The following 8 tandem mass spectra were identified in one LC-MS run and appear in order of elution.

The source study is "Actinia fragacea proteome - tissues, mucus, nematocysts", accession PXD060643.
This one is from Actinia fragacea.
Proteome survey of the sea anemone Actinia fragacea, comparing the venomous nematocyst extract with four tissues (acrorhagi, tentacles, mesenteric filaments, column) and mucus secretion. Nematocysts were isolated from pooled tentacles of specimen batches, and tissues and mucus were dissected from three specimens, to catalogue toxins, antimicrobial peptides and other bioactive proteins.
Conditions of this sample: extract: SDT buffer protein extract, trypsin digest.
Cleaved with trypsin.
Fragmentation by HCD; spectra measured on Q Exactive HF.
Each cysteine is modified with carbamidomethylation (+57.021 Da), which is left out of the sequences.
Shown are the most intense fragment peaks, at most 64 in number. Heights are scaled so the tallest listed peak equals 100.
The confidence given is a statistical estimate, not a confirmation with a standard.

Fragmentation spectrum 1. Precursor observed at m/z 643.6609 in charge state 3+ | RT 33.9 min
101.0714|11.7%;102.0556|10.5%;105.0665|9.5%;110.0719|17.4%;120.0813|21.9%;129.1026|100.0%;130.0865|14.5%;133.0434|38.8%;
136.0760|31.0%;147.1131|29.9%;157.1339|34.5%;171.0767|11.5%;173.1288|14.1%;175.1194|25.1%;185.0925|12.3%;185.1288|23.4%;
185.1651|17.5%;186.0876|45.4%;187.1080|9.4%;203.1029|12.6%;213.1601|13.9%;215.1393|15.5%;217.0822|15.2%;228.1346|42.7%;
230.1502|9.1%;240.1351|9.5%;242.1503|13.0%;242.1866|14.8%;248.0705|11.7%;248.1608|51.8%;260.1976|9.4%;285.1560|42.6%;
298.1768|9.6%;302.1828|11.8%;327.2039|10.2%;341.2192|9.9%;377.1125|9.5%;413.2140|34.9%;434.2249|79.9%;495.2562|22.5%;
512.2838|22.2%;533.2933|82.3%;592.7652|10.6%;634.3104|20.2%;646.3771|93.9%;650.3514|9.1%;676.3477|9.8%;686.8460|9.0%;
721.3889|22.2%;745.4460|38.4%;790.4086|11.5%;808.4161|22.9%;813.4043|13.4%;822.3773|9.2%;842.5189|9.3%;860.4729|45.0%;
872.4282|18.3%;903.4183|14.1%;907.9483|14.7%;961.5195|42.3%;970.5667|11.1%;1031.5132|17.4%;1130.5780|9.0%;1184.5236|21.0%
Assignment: LKGYSTASCTDVLVGETK, very strong, 99%
Precursor mass error: +2.5 ppm; Bond coverage: 12 of 17; Protein: Protein FAM151A-like (LOC116290934, A0A6P8HDZ8); Precursor neutral mass: 1927.961 Da
Peak labels:
101.0714|11.7% ?;102.0556|10.5% imm. E;105.0665|9.5% ?;110.0719|17.4% ?;120.0813|21.9% ?;129.1026|100.0% y1-H2O;130.0865|14.5% y1-NH3;133.0434|38.8% imm. C(cam);
136.0760|31.0% imm. Y;147.1131|29.9% y1;157.1339|34.5% ?;171.0767|11.5% ?;173.1288|14.1% ?;175.1194|25.1% ?;185.0925|12.3% ?;185.1288|23.4% ?;
185.1651|17.5% internal-VL-CO;186.0876|45.4% ?;187.1080|9.4% ?;203.1029|12.6% ?;213.1601|13.9% internal-VL;215.1393|15.5% ?;217.0822|15.2% internal-TD;228.1346|42.7% ?;
230.1502|9.1% y2-H2O;240.1351|9.5% ?;242.1503|13.0% ?;242.1866|14.8% b2;248.0705|11.7% internal-SC;248.1608|51.8% y2;260.1976|9.4% ?;285.1560|42.6% ?;
298.1768|9.6% ?;302.1828|11.8% ?;327.2039|10.2% ?;341.2192|9.9% ?;377.1125|9.5% internal-CTD;413.2140|34.9% ?;434.2249|79.9% y4;495.2562|22.5% ?;
512.2838|22.2% ?;533.2933|82.3% y5;592.7652|10.6% b11++;634.3104|20.2% ?;646.3771|93.9% y6;650.3514|9.1% b6;676.3477|9.8% ?;686.8460|9.0% ?;
721.3889|22.2% b7;745.4460|38.4% y7;790.4086|11.5% b8-H2O;808.4161|22.9% b8;813.4043|13.4% ?;822.3773|9.2% ?;842.5189|9.3% ?;860.4729|45.0% y8;
872.4282|18.3% ?;903.4183|14.1% ?;907.9483|14.7% ?;961.5195|42.3% y9;970.5667|11.1% ?;1031.5132|17.4% ?;1130.5780|9.0% ?;1184.5236|21.0% b11

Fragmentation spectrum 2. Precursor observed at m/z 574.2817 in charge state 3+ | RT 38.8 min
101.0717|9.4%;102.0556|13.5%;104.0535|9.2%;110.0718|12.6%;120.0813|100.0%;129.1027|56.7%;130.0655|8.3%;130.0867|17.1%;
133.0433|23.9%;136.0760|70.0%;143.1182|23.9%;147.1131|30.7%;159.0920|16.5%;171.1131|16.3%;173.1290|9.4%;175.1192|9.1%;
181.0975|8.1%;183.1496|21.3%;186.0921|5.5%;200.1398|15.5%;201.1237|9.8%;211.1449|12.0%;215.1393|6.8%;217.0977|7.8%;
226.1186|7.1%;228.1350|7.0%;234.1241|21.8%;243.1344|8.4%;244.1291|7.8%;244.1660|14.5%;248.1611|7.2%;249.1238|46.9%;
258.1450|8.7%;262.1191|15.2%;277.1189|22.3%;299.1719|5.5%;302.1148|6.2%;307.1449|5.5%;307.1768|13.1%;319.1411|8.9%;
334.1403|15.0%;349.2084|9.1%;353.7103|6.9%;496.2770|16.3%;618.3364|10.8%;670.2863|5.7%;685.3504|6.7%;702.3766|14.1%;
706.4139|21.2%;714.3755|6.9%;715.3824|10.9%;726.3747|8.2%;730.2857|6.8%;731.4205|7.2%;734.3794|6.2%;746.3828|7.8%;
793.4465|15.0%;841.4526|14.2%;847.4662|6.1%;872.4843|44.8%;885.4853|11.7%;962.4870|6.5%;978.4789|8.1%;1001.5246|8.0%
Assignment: YDKYCPTSPLFTTK, very strong, 99%
Precursor mass error: +3.2 ppm; Bond coverage: 7 of 13; Protein: Complement C1q subcomponent subunit B-like isoform X1 (LOC116299674, A0A6P8IDG2); Precursor neutral mass: 1719.823 Da
Peak labels:
101.0717|9.4% ?;102.0556|13.5% ?;104.0535|9.2% ?;110.0718|12.6% ?;120.0813|100.0% imm. F;129.1027|56.7% y1-H2O;130.0655|8.3% ?;130.0867|17.1% y1-NH3;
133.0433|23.9% imm. C(cam);136.0760|70.0% imm. Y;143.1182|23.9% ?;147.1131|30.7% y1;159.0920|16.5% ?;171.1131|16.3% ?;173.1290|9.4% ?;175.1192|9.1% ?;
181.0975|8.1% ?;183.1496|21.3% ?;186.0921|5.5% ?;200.1398|15.5% ?;201.1237|9.8% ?;211.1449|12.0% ?;215.1393|6.8% ?;217.0977|7.8% ?;
226.1186|7.1% ?;228.1350|7.0% ?;234.1241|21.8% ?;243.1344|8.4% ?;244.1291|7.8% ?;244.1660|14.5% ?;248.1611|7.2% y2;249.1238|46.9% ?;
258.1450|8.7% ?;262.1191|15.2% ?;277.1189|22.3% b4-NH3++;299.1719|5.5% ?;302.1148|6.2% ?;307.1449|5.5% ?;307.1768|13.1% ?;319.1411|8.9% ?;
334.1403|15.0% ?;349.2084|9.1% y3;353.7103|6.9% y6++;496.2770|16.3% y4;618.3364|10.8% ?;670.2863|5.7% ?;685.3504|6.7% ?;702.3766|14.1% ?;
706.4139|21.2% y6;714.3755|6.9% ?;715.3824|10.9% ?;726.3747|8.2% ?;730.2857|6.8% b5;731.4205|7.2% ?;734.3794|6.2% ?;746.3828|7.8% ?;
793.4465|15.0% y7;841.4526|14.2% ?;847.4662|6.1% ?;872.4843|44.8% ?;885.4853|11.7% ?;962.4870|6.5% ?;978.4789|8.1% ?;1001.5246|8.0% ?

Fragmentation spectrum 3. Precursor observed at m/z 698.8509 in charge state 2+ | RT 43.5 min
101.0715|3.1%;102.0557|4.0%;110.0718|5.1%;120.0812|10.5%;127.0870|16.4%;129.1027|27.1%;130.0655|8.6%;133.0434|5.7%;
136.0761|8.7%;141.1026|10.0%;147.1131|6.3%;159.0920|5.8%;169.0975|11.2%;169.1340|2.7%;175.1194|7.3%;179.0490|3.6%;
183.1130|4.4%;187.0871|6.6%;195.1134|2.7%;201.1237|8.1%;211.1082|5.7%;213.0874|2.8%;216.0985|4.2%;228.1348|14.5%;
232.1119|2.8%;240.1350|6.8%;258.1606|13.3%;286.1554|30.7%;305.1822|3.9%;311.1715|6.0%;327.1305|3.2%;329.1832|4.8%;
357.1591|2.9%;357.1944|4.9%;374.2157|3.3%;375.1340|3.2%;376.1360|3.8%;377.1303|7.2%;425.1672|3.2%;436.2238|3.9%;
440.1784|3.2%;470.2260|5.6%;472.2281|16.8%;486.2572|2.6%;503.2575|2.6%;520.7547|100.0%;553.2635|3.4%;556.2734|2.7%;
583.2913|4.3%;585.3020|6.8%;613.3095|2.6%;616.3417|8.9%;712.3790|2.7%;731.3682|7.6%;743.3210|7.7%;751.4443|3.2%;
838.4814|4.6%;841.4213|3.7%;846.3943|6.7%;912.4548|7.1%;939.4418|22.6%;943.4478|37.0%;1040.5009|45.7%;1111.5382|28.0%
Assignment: VWAPPDDIEQAR, very strong, 99%
Precursor mass error: +6.4 ppm; Bond coverage: 9 of 11; Protein: Glutamyl aminopeptidase-like (LOC116299876, A0A6P8IDN8); Precursor neutral mass: 1395.687 Da
Peak labels:
101.0715|3.1% imm. Q;102.0557|4.0% imm. E;110.0718|5.1% ?;120.0812|10.5% ?;127.0870|16.4% ?;129.1027|27.1% ?;130.0655|8.6% ?;133.0434|5.7% ?;
136.0761|8.7% ?;141.1026|10.0% internal-AP-CO;147.1131|6.3% ?;159.0920|5.8% imm. W;169.0975|11.2% internal-AP;169.1340|2.7% ?;175.1194|7.3% y1;179.0490|3.6% ?;
183.1130|4.4% ?;187.0871|6.6% ?;195.1134|2.7% internal-PP;201.1237|8.1% ?;211.1082|5.7% ?;213.0874|2.8% internal-PD;216.0985|4.2% ?;228.1348|14.5% ?;
232.1119|2.8% ?;240.1350|6.8% ?;258.1606|13.3% a2;286.1554|30.7% b2;305.1822|3.9% ?;311.1715|6.0% ?;327.1305|3.2% ?;329.1832|4.8% ?;
357.1591|2.9% ?;357.1944|4.9% b3;374.2157|3.3% y3;375.1340|3.2% ?;376.1360|3.8% ?;377.1303|7.2% ?;425.1672|3.2% internal-PPDD;436.2238|3.9% ?;
440.1784|3.2% ?;470.2260|5.6% ?;472.2281|16.8% y8++;486.2572|2.6% ?;503.2575|2.6% y4;520.7547|100.0% y9++;553.2635|3.4% ?;556.2734|2.7% y10++;
583.2913|4.3% ?;585.3020|6.8% ?;613.3095|2.6% ?;616.3417|8.9% y5;712.3790|2.7% ?;731.3682|7.6% y6;743.3210|7.7% ?;751.4443|3.2% ?;
838.4814|4.6% ?;841.4213|3.7% ?;846.3943|6.7% y7;912.4548|7.1% ?;939.4418|22.6% ?;943.4478|37.0% y8;1040.5009|45.7% y9;1111.5382|28.0% y10

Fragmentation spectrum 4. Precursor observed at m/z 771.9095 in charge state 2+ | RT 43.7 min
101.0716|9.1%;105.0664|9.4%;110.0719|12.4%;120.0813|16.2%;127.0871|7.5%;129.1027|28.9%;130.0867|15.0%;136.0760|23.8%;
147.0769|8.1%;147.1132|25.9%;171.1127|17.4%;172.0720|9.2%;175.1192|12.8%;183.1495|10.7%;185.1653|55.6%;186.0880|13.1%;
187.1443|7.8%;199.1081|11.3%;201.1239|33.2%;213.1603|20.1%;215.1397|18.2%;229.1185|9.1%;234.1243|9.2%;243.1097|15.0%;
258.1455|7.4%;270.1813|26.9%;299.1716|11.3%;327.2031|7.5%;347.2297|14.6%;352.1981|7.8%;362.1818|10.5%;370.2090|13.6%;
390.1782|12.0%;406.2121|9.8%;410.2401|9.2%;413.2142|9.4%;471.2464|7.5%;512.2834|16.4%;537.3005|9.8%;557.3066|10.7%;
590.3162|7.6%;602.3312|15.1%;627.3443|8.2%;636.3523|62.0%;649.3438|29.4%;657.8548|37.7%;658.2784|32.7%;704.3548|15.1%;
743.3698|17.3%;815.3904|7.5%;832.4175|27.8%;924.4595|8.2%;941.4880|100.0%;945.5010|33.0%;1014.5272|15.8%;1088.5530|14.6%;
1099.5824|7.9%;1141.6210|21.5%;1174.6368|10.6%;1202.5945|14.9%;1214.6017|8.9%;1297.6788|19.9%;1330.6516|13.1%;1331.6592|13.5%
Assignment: VIGANFPANGPVMQK, very strong, 99%
Precursor mass error: +1.3 ppm; Bond coverage: 8 of 14; Precursor neutral mass: 1541.804 Da
Peak labels:
101.0716|9.1% imm. Q;105.0664|9.4% ?;110.0719|12.4% ?;120.0813|16.2% imm. F;127.0871|7.5% ?;129.1027|28.9% y1-H2O;130.0867|15.0% y1-NH3;136.0760|23.8% ?;
147.0769|8.1% ?;147.1132|25.9% y1;171.1127|17.4% ?;172.0720|9.2% ?;175.1192|12.8% ?;183.1495|10.7% ?;185.1653|55.6% a2;186.0880|13.1% ?;
187.1443|7.8% ?;199.1081|11.3% ?;201.1239|33.2% ?;213.1603|20.1% b2;215.1397|18.2% ?;229.1185|9.1% ?;234.1243|9.2% ?;243.1097|15.0% internal-GAN;
258.1455|7.4% y2-NH3;270.1813|26.9% b3;299.1716|11.3% ?;327.2031|7.5% ?;347.2297|14.6% ?;352.1981|7.8% ?;362.1818|10.5% ?;370.2090|13.6% ?;
390.1782|12.0% internal-GANF;406.2121|9.8% y3;410.2401|9.2% ?;413.2142|9.4% ?;471.2464|7.5% y9++;512.2834|16.4% ?;537.3005|9.8% ?;557.3066|10.7% ?;
590.3162|7.6% ?;602.3312|15.1% b6;627.3443|8.2% ?;636.3523|62.0% ?;649.3438|29.4% ?;657.8548|37.7% ?;658.2784|32.7% ?;704.3548|15.1% ?;
743.3698|17.3% ?;815.3904|7.5% ?;832.4175|27.8% ?;924.4595|8.2% b10-NH3;941.4880|100.0% b10;945.5010|33.0% ?;1014.5272|15.8% ?;1088.5530|14.6% y10;
1099.5824|7.9% ?;1141.6210|21.5% ?;1174.6368|10.6% ?;1202.5945|14.9% y11;1214.6017|8.9% ?;1297.6788|19.9% ?;1330.6516|13.1% y13;1331.6592|13.5% y13 M+1

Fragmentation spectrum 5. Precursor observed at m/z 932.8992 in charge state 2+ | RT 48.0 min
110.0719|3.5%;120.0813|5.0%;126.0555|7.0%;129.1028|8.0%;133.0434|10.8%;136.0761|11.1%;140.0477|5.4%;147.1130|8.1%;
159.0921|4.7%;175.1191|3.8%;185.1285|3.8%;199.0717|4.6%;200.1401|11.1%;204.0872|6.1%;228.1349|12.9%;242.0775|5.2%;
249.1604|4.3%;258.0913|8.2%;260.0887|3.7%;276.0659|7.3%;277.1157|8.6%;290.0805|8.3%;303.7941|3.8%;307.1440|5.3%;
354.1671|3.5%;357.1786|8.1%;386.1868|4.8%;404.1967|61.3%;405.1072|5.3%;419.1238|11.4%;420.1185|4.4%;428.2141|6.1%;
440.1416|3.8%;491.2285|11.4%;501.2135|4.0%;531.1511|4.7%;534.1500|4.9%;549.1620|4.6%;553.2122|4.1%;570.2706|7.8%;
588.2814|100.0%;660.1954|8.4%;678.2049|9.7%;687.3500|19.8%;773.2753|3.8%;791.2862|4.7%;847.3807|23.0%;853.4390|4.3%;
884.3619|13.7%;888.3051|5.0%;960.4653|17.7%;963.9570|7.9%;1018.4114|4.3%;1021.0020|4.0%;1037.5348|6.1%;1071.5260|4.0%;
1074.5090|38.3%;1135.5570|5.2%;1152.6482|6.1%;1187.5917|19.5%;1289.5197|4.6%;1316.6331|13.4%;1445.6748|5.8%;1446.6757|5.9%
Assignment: GSDCEEINLCVPSPCK, very strong, 99%
Precursor mass error: +2.0 ppm; Bond coverage: 13 of 15; Protein: Fibropellin-1-like (LOC116299776, A0A6P8I8G8); Precursor neutral mass: 1863.784 Da
Peak labels:
110.0719|3.5% ?;120.0813|5.0% ?;126.0555|7.0% ?;129.1028|8.0% y1-H2O;133.0434|10.8% imm. C(cam);136.0761|11.1% ?;140.0477|5.4% ?;147.1130|8.1% y1;
159.0921|4.7% ?;175.1191|3.8% ?;185.1285|3.8% ?;199.0717|4.6% ?;200.1401|11.1% internal-IN-CO;204.0872|6.1% ?;228.1349|12.9% internal-IN;242.0775|5.2% b3-H2O;
249.1604|4.3% ?;258.0913|8.2% internal-PC;260.0887|3.7% b3;276.0659|7.3% internal-DC;277.1157|8.6% ?;290.0805|8.3% internal-CE;303.7941|3.8% ?;307.1440|5.3% y2;
354.1671|3.5% ?;357.1786|8.1% internal-EIN;386.1868|4.8% y3-H2O;404.1967|61.3% y3;405.1072|5.3% internal-DCE;419.1238|11.4% internal-CEE;420.1185|4.4% b4;428.2141|6.1% ?;
440.1416|3.8% ?;491.2285|11.4% y4;501.2135|4.0% ?;531.1511|4.7% b5-H2O;534.1500|4.9% internal-DCEE;549.1620|4.6% b5;553.2122|4.1% ?;570.2706|7.8% y5-H2O;
588.2814|100.0% y5;660.1954|8.4% b6-H2O;678.2049|9.7% b6;687.3500|19.8% y6;773.2753|3.8% b7-H2O;791.2862|4.7% b7;847.3807|23.0% y7;853.4390|4.3% ?;
884.3619|13.7% ?;888.3051|5.0% b8-NH3;960.4653|17.7% y8;963.9570|7.9% ?;1018.4114|4.3% b9;1021.0020|4.0% ?;1037.5348|6.1% ?;1071.5260|4.0% ?;
1074.5090|38.3% y9;1135.5570|5.2% ?;1152.6482|6.1% ?;1187.5917|19.5% y10;1289.5197|4.6% ?;1316.6331|13.4% y11;1445.6748|5.8% y12;1446.6757|5.9% y12 M+1

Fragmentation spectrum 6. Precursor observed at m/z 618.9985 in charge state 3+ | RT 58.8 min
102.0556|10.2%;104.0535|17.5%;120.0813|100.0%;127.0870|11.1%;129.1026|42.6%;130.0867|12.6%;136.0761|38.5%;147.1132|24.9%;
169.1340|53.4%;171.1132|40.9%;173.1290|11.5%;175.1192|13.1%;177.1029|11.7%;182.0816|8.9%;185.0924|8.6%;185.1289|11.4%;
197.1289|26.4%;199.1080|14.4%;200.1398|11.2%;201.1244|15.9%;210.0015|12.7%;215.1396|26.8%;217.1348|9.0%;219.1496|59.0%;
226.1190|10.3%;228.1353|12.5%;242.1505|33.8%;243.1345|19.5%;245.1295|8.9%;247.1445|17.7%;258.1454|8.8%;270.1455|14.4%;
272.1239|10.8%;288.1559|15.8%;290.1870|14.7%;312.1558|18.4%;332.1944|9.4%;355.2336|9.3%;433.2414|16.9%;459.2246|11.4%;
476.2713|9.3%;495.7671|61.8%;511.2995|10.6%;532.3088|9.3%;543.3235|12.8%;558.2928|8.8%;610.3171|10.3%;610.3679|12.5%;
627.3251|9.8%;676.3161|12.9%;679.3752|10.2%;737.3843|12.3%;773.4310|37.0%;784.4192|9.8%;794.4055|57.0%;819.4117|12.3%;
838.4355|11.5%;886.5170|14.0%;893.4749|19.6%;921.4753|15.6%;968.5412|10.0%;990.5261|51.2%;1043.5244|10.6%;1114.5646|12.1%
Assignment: TPPSINLDMIYVNHIK, very strong, 99%
Precursor mass error: +1.5 ppm; Bond coverage: 8 of 15; Protein: Uncharacterized protein LOC116298107 (LOC116309105, A0A6P8JH51); Precursor neutral mass: 1853.974 Da
Peak labels:
102.0556|10.2% ?;104.0535|17.5% imm. M;120.0813|100.0% ?;127.0870|11.1% ?;129.1026|42.6% y1-H2O;130.0867|12.6% y1-NH3;136.0761|38.5% imm. Y;147.1132|24.9% y1;
169.1340|53.4% ?;171.1132|40.9% a2;173.1290|11.5% ?;175.1192|13.1% ?;177.1029|11.7% ?;182.0816|8.9% ?;185.0924|8.6% ?;185.1289|11.4% ?;
197.1289|26.4% ?;199.1080|14.4% b2;200.1398|11.2% ?;201.1244|15.9% ?;210.0015|12.7% ?;215.1396|26.8% ?;217.1348|9.0% ?;219.1496|59.0% ?;
226.1190|10.3% ?;228.1353|12.5% ?;242.1505|33.8% ?;243.1345|19.5% ?;245.1295|8.9% ?;247.1445|17.7% ?;258.1454|8.8% ?;270.1455|14.4% ?;
272.1239|10.8% ?;288.1559|15.8% ?;290.1870|14.7% ?;312.1558|18.4% ?;332.1944|9.4% ?;355.2336|9.3% ?;433.2414|16.9% ?;459.2246|11.4% ?;
476.2713|9.3% ?;495.7671|61.8% ?;511.2995|10.6% y4;532.3088|9.3% ?;543.3235|12.8% ?;558.2928|8.8% ?;610.3171|10.3% b6;610.3679|12.5% y5;
627.3251|9.8% ?;676.3161|12.9% ?;679.3752|10.2% ?;737.3843|12.3% ?;773.4310|37.0% y6;784.4192|9.8% ?;794.4055|57.0% ?;819.4117|12.3% ?;
838.4355|11.5% b8;886.5170|14.0% y7;893.4749|19.6% ?;921.4753|15.6% ?;968.5412|10.0% ?;990.5261|51.2% ?;1043.5244|10.6% ?;1114.5646|12.1% y9-H2O

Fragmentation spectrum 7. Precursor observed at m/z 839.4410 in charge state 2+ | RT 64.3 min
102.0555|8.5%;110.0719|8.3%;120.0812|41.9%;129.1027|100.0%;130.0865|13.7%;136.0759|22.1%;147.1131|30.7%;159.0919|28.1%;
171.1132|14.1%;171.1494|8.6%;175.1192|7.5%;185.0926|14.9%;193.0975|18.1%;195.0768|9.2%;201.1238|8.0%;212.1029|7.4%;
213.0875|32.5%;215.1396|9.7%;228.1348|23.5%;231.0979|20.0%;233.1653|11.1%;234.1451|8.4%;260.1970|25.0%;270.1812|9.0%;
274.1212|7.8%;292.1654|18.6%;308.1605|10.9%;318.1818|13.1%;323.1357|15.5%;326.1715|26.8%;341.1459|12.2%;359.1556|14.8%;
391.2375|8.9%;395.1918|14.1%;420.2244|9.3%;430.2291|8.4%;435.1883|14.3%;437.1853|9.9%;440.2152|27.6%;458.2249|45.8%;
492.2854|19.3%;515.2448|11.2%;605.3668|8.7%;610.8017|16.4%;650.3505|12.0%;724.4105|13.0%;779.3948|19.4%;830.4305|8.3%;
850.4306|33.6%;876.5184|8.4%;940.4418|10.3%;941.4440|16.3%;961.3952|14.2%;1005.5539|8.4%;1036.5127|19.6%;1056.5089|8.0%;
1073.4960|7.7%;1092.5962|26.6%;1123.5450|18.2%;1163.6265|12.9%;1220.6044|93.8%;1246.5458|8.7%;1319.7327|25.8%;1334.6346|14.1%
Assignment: DDKVGASESALLTMLK, very strong, 99%
Precursor mass error: +1.2 ppm; Bond coverage: 12 of 15; Protein: 60S acidic ribosomal protein P0 (LOC116299765, A0A6P8IEL0); Precursor neutral mass: 1676.867 Da
Peak labels:
102.0555|8.5% imm. E;110.0719|8.3% ?;120.0812|41.9% ?;129.1027|100.0% y1-H2O;130.0865|13.7% y1-NH3;136.0759|22.1% ?;147.1131|30.7% y1;159.0919|28.1% ?;
171.1132|14.1% ?;171.1494|8.6% ?;175.1192|7.5% ?;185.0926|14.9% ?;193.0975|18.1% ?;195.0768|9.2% ?;201.1238|8.0% ?;212.1029|7.4% ?;
213.0875|32.5% ?;215.1396|9.7% ?;228.1348|23.5% internal-VGA;231.0979|20.0% ?;233.1653|11.1% ?;234.1451|8.4% ?;260.1970|25.0% y2;270.1812|9.0% ?;
274.1212|7.8% ?;292.1654|18.6% ?;308.1605|10.9% ?;318.1818|13.1% ?;323.1357|15.5% ?;326.1715|26.8% ?;341.1459|12.2% b3-H2O;359.1556|14.8% b3;
391.2375|8.9% y3;395.1918|14.1% ?;420.2244|9.3% ?;430.2291|8.4% a4;435.1883|14.3% ?;437.1853|9.9% ?;440.2152|27.6% b4-H2O;458.2249|45.8% b4;
492.2854|19.3% y4;515.2448|11.2% b5;605.3668|8.7% y5;610.8017|16.4% ?;650.3505|12.0% ?;724.4105|13.0% y14++;779.3948|19.4% ?;830.4305|8.3% precursor-H2O++;
850.4306|33.6% ?;876.5184|8.4% y8;940.4418|10.3% ?;941.4440|16.3% ?;961.3952|14.2% ?;1005.5539|8.4% y9;1036.5127|19.6% ?;1056.5089|8.0% ?;
1073.4960|7.7% b11;1092.5962|26.6% y10;1123.5450|18.2% ?;1163.6265|12.9% y11;1220.6044|93.8% ?;1246.5458|8.7% ?;1319.7327|25.8% y13;1334.6346|14.1% ?

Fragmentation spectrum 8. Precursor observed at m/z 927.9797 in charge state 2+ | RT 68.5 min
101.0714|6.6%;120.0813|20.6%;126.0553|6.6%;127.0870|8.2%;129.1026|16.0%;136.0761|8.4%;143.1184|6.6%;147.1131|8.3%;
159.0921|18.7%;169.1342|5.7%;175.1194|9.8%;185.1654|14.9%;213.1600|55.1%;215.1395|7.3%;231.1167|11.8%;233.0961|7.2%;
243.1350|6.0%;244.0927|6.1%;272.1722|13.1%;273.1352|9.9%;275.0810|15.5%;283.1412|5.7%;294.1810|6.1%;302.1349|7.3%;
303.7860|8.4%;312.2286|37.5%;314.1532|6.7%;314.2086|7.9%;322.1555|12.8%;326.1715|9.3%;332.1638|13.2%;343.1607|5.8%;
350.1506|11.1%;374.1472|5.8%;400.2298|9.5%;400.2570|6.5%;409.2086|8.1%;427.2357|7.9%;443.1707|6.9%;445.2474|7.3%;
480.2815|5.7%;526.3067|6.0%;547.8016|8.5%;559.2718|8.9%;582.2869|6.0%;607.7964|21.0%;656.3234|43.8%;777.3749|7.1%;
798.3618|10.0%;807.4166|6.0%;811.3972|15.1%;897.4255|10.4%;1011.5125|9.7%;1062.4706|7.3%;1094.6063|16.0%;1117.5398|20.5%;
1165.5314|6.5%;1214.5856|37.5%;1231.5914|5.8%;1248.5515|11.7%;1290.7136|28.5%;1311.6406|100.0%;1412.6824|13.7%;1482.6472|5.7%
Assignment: IVVMTPPPINEEMWAK, strong, 90%
Precursor mass error: +1.6 ppm; Bond coverage: 7 of 15; Protein: Isoamyl acetate-hydrolyzing esterase 1 homolog (LOC116288231, A0A6P8H620); Precursor neutral mass: 1853.945 Da
Peak labels:
101.0714|6.6% ?;120.0813|20.6% ?;126.0553|6.6% ?;127.0870|8.2% ?;129.1026|16.0% y1-H2O;136.0761|8.4% ?;143.1184|6.6% ?;147.1131|8.3% y1;
159.0921|18.7% imm. W;169.1342|5.7% ?;175.1194|9.8% ?;185.1654|14.9% a2;213.1600|55.1% b2;215.1395|7.3% ?;231.1167|11.8% internal-VM;233.0961|7.2% internal-MT;
243.1350|6.0% ?;244.0927|6.1% internal-NE;272.1722|13.1% ?;273.1352|9.9% ?;275.0810|15.5% ?;283.1412|5.7% ?;294.1810|6.1% ?;302.1349|7.3% ?;
303.7860|8.4% ?;312.2286|37.5% b3;314.1532|6.7% internal-VMT-H2O;314.2086|7.9% ?;322.1555|12.8% ?;326.1715|9.3% ?;332.1638|13.2% internal-VMT;343.1607|5.8% ?;
350.1506|11.1% ?;374.1472|5.8% ?;400.2298|9.5% ?;400.2570|6.5% ?;409.2086|8.1% ?;427.2357|7.9% ?;443.1707|6.9% ?;445.2474|7.3% ?;
480.2815|5.7% ?;526.3067|6.0% b5-H2O;547.8016|8.5% ?;559.2718|8.9% y9++;582.2869|6.0% ?;607.7964|21.0% y10++;656.3234|43.8% y11++;777.3749|7.1% ?;
798.3618|10.0% ?;807.4166|6.0% ?;811.3972|15.1% ?;897.4255|10.4% ?;1011.5125|9.7% ?;1062.4706|7.3% ?;1094.6063|16.0% ?;1117.5398|20.5% y9;
1165.5314|6.5% ?;1214.5856|37.5% y10;1231.5914|5.8% ?;1248.5515|11.7% ?;1290.7136|28.5% ?;1311.6406|100.0% y11;1412.6824|13.7% y12;1482.6472|5.7% ?